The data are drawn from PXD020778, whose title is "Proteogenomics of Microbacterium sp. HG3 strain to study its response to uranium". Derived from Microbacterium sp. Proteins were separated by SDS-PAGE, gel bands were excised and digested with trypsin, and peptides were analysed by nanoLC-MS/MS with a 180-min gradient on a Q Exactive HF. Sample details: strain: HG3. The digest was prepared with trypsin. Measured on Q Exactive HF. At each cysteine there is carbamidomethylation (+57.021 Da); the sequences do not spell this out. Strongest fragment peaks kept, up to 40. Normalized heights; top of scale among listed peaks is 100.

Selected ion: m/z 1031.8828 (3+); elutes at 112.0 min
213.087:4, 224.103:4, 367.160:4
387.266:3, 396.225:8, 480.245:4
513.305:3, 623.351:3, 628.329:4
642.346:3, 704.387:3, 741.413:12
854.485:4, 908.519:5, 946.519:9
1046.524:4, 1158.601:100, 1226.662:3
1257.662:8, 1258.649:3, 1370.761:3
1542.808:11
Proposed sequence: EGTPLGQQVTAILDKGDLVPDELTSEIVR
Estimated confidence: fairly high, 90%
PTMs: none; Theoretical neutral mass: 3092.6241 Da; Precursor error: +0.8 ppm; Residues whose order the peaks leave open: E1-K15, G16-D17, P20-D21, E22-L23, T24-E26, I27-R29
Labelled peaks:
213.087:4 = int. PD, 224.103:4 = unknown, 367.160:4 = b4-H2O
387.266:3 = y3, 396.225:8 = int. PLGQ, 480.245:4 = b5-H2O
513.305:3 = unknown, 623.351:3 = int. PLGQQV, 628.329:4 = unknown
642.346:3 = unknown, 704.387:3 = y6, 741.413:12 = unknown
854.485:4 = unknown, 908.519:5 = unknown, 946.519:9 = y8
1046.524:4 = unknown, 1158.601:100 = y10, 1226.662:3 = unknown
1257.662:8 = y11, 1258.649:3 = unknown, 1370.761:3 = y12
1542.808:11 = y14